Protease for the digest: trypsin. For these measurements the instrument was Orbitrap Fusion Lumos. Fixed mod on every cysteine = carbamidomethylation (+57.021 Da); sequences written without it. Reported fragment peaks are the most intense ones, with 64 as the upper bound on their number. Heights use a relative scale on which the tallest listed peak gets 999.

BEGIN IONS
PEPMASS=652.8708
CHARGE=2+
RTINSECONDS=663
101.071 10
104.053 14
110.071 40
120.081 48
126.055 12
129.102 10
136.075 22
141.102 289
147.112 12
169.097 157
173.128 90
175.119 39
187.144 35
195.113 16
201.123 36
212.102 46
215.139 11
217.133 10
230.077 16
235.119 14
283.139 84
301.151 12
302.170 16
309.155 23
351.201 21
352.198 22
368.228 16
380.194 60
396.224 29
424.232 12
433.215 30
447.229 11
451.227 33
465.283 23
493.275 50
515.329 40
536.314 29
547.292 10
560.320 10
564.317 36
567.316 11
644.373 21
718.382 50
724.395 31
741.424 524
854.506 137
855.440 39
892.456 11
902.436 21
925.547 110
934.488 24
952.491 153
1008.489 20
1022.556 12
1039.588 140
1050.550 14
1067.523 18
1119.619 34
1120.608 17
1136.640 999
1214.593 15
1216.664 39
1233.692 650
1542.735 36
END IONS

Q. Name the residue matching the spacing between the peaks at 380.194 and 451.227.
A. Observed difference: 71.033. Matching residue: alanine (A). Residue mass: 71.037.

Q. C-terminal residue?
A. R, arginine.

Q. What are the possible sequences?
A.
1. APPNALPENLLR (99%)

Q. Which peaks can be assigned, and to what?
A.
mz,ion
175.119,y1
515.329,y4
644.373,y5
741.424,y6
854.506,y7
925.547,y8
1039.588,y9
1136.640,y10
1233.692,y11
169.097,b2
380.194,b4
451.227,b5
564.317,b6
724.395,y6-NH3
1022.556,y9-NH3
1119.619,y10-NH3
1216.664,y11-NH3
433.215,b5-H2O
547.292,b6-NH3
141.102,a2
352.198,a4
195.113,internal PP
212.102,internal PN
283.139,internal PNA
309.155,internal PPN
396.224,internal PNAL
493.275,internal PPNAL
567.316,internal PENLL

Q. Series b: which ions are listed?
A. b2, b4, b5 and b6.

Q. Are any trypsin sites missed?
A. Zero.